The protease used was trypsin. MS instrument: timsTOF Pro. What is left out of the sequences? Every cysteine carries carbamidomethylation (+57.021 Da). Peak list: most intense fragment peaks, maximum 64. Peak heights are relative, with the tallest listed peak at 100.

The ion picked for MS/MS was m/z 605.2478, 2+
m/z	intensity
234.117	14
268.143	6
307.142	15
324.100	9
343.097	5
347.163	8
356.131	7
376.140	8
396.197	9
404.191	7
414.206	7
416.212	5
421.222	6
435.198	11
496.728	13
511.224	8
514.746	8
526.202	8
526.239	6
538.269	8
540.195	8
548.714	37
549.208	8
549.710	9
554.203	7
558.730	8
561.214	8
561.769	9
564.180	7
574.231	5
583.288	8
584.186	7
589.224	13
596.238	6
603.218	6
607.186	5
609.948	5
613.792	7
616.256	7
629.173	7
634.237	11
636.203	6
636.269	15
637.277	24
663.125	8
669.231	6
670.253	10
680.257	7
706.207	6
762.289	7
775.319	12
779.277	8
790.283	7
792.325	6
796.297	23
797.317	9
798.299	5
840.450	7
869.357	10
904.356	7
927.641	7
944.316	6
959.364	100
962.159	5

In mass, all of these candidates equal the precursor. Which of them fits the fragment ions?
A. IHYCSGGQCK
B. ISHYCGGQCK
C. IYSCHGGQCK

Final answer: A, IHYCSGGQCK.

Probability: 0.90
Fragment assignments:
307.142 y2
396.197 b3-18
414.206 b3
435.198 y3
540.195 y9-17^2
548.714 y9^2
574.231 b4
636.269 y6
775.319 b7
779.277 y7-17
796.297 y7
959.364 y8